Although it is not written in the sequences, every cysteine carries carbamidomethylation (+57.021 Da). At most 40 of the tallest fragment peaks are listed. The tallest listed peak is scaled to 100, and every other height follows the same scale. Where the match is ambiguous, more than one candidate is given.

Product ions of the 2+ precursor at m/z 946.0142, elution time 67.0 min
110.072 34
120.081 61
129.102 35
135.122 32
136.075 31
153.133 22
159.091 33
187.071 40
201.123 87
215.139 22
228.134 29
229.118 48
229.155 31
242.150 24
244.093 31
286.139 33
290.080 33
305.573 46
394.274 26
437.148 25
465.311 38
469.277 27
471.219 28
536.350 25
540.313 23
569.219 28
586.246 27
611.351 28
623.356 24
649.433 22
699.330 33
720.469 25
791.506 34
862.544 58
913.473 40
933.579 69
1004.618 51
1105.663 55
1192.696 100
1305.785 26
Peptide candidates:
1. DIGEGNLSTAAAAALAAAAVK(+6.02) - secure
Elemental formula: C74[13C]6H137N23O29 | Calculated mass: 1890.0154 Da | Bond coverage: 15 of 20 | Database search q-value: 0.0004 | From protein: SWI/SNF complex subunit SMARCC2 (Smarcc2, Q6PDG5) | Location: 852-872 | Organism: Mus musculus
Peak labels:
| m/z | ion |
|---|---|
| 153.13 | y1 +K(+6.02) |
| 394.27 | y4 +AAV |
| 465.31 | y5 +A |
| 536.35 | y6 +A |
| 649.43 | y7 +L |
| 720.47 | y8 +A |
| 791.51 | y9 +A |
| 862.54 | y10 +A |
| 933.58 | y11 +A |
| 1004.62 | y12 +A |
| 1105.66 | y13 +T |
| 1192.70 | y14 +S |
| 1305.79 | y15 +L |
| 229.12 | b2 +DI |
| 286.14 | b3 +G |
| 586.25 | b6 +EGN |
| 699.33 | b7 +L |
| 135.12 | y1-H2O |
| 569.22 | b6-NH3 |
| 201.12 | a2 |
| 187.07 | int. GE |
| 228.13 | int. NL |
| 242.15 | int. AAV |
| 244.09 | int. GEG |

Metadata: Sampled organism(s): Mus musculus. The sample: treatment: pulsed SILAC heavy lysine diet. Digestion enzyme: trypsin. The fragmentation method was HCD.